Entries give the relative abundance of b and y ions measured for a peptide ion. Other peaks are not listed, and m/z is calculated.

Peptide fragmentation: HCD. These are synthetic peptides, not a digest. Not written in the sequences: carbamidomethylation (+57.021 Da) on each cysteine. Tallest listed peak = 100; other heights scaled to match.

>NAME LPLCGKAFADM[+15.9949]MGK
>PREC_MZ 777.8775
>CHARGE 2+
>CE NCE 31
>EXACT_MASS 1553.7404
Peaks
147.113, 14 (y1)
204.134, 21 (y2)
211.144, 54 (b2)
324.228, 11 (b3)
335.175, 14 (y3)
482.210, 21 (y4)
484.259, 11 (b4)
541.280, 7 (b5)
597.237, 7 (y5)
616.267, 29 (y11(2+))
668.274, 11 (y6)
669.375, 7 (b6)
672.809, 18 (y12(2+))
721.335, 100 (y13(2+))
740.412, 11 (b7)
815.343, 21 (y7)
886.380, 29 (y8)
887.481, 4 (b8)
958.518, 4 (b9)
1014.475, 4 (y9)
1071.496, 29 (y10)
1073.545, 14 (b10)
1231.527, 25 (y11)
1344.611, 18 (y12)
1351.621, 4 (b12)
END

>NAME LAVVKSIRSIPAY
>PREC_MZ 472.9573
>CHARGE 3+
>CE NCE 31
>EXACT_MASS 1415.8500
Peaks
182.081, 100 (y1)
185.128, 37 (b2)
253.118, 7 (y2)
284.197, 35 (b3)
350.171, 12 (y3)
383.265, 6 (b4)
434.292, 5 (b8(2+))
477.808, 17 (b9(2+))
517.803, 4 (y9(2+))
534.350, 53 (b10(2+))
567.338, 3 (y10(2+))
582.877, 16 (b11(2+))
616.872, 4 (y11(2+))
618.395, 38 (b12(2+))
652.390, 5 (y12(2+))
906.504, 3 (y8)
954.609, 5 (b9)
1034.599, 3 (y9)
1067.693, 5 (b10)
END

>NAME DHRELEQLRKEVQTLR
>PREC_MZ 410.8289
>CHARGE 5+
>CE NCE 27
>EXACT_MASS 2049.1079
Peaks
175.119, 25 (y1)
195.129, 4 (y3(2+))
205.101, 5 (b3(2+))
253.093, 11 (b2)
269.622, 4 (b4(2+))
288.203, 33 (y2)
326.164, 5 (b5(2+))
373.214, 9 (y6(2+))
389.251, 100 (y3)
390.685, 10 (b6(2+))
393.207, 7 (b9(3+))
424.258, 1 (y10(3+))
435.906, 4 (b10(3+))
454.715, 9 (b7(2+))
478.920, 17 (b11(3+))
504.967, 2 (y12(3+))
511.943, 7 (b12(3+))
517.309, 16 (y4)
547.981, 2 (y13(3+))
589.307, 4 (b9(2+))
653.355, 2 (b10(2+))
717.876, 2 (b11(2+))
END

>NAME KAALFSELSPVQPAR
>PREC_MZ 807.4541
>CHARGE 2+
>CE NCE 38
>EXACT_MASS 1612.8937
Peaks
175.119, 43 (y1)
200.139, 9 (b2)
246.156, 1 (y2)
271.176, 18 (b3)
343.209, 34 (y3)
384.261, 17 (b4)
471.267, 8 (y4)
531.329, 8 (b5)
570.336, 2 (y5)
618.361, 2 (b6)
667.389, 49 (y6)
747.404, 5 (b7)
754.421, 54 (y7)
860.488, 4 (b8)
867.505, 51 (y8)
947.520, 3 (b9)
996.547, 30 (y9)
1083.579, 100 (y10)
1143.641, 2 (b11)
1230.648, 91 (y11)
1343.732, 28 (y12)
1414.769, 21 (y13)
1439.789, 3 (b14)
1485.806, 22 (y14)
END

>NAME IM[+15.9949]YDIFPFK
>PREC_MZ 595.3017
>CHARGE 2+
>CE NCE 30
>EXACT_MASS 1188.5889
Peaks
147.113, 12 (y1)
261.127, 35 (b2)
294.181, 10 (y2)
391.234, 91 (y3)
424.190, 3 (b3)
538.302, 25 (y4)
538.760, 11 (y8(2+))
539.217, 10 (b4)
651.386, 19 (y5)
652.301, 2 (b5)
766.413, 24 (y6)
799.370, 3 (b6)
929.477, 100 (y7)
1076.512, 24 (y8)
END

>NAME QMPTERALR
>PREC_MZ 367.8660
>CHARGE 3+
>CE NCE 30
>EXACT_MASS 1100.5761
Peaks
175.119, 11 (y1)
258.174, 7 (y4(2+))
288.203, 1 (y2)
322.696, 3 (y5(2+))
359.240, 4 (y3)
373.219, 25 (y6(2+))
421.746, 100 (y7(2+))
487.266, 7 (y8(2+))
END

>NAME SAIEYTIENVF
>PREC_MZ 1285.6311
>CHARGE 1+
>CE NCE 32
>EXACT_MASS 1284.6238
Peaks
159.076, 10 (b2)
272.160, 67 (b3)
401.203, 100 (b4)
564.266, 36 (b5)
665.314, 54 (b6)
778.398, 14 (b7)
907.441, 17 (b8)
1120.552, 24 (b10)
END

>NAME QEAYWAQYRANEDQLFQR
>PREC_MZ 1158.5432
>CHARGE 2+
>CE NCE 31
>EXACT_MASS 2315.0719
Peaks
175.119, 23 (y1)
258.108, 5 (b2)
303.178, 5 (y2)
329.146, 14 (b3)
450.246, 5 (y3)
492.209, 5 (b4)
691.389, 100 (y5)
806.416, 14 (y6)
1029.993, 23 (y16(2+))
1049.501, 5 (y8)
1120.538, 14 (y9)
1625.698, 18 (b13)
END

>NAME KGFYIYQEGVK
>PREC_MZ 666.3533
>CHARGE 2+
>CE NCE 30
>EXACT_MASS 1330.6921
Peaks
147.113, 65 (y1)
186.124, 28 (b2)
246.181, 16 (y2)
303.203, 58 (y3)
333.192, 28 (b3)
432.245, 21 (y4)
496.255, 23 (b4)
543.766, 25 (b9(2+))
560.304, 21 (y5)
609.340, 32 (b5)
723.367, 81 (y6)
772.403, 21 (b6)
836.451, 67 (y7)
999.515, 56 (y8)
1029.504, 26 (b8)
1086.526, 51 (b9)
1146.583, 19 (y9)
1185.594, 25 (b10)
1203.604, 100 (y10)
END